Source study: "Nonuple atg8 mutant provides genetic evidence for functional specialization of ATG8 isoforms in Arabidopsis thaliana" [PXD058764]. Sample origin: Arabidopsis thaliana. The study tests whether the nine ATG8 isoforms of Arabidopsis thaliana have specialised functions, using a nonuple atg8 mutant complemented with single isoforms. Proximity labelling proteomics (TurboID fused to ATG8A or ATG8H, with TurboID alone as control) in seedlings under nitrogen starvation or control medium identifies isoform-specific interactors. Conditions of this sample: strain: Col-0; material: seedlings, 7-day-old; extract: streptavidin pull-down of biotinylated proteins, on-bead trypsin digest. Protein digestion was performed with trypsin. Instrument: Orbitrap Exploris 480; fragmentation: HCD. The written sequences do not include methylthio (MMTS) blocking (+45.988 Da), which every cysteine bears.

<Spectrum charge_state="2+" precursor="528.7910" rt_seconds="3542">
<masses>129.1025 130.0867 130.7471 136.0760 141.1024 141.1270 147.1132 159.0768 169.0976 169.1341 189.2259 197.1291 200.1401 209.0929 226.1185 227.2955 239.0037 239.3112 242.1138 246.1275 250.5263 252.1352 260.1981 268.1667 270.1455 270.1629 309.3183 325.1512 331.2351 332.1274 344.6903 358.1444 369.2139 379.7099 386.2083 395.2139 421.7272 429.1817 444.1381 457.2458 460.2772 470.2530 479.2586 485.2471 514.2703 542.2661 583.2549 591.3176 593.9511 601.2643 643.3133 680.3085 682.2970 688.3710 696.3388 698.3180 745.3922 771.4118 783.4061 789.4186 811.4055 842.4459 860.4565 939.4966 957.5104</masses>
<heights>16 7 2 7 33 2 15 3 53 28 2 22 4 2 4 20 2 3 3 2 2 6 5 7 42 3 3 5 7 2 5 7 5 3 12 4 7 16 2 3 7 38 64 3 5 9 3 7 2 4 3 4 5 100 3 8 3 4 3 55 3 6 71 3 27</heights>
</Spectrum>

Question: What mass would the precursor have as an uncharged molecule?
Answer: Computed: 1055.567 Da. Method: (m/z − 1.00728) × 2.

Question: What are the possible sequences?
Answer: {"VPATPMEALK": 0.99}

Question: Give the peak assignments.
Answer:
mz,ion
129.1025,y1-H2O
130.0867,y1-NH3
141.1024,internal-PA-CO
147.1132,y1
169.0976,internal-PA
169.1341,a2
197.1291,b2
252.1352,internal-PAT-H2O
260.1981,y2
268.1667,b3
270.1455,internal-PAT
331.2351,y3
332.1274,internal-MEA
344.6903,y6^2+
358.1444,internal-PME
369.2139,b4
386.2083,y7-H2O^2+
395.2139,y7^2+
421.7272,y8-H2O^2+
429.1817,internal-PMEA
460.2772,y4
470.2530,y9-H2O^2+
479.2586,y9^2+
542.2661,internal-PMEAL
591.3176,y5
688.3710,y6
771.4118,y7-H2O
789.4186,y7
842.4459,y8-H2O
860.4565,y8
939.4966,y9-H2O
957.5104,y9

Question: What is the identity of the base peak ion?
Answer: The annotation at m/z 688.3710 is y6, which stands for the last 6 residues (PMEALK), charge 1+.

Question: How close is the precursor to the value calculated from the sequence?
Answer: The theoretical m/z is 528.7915, which gives an error of -1.0 ppm.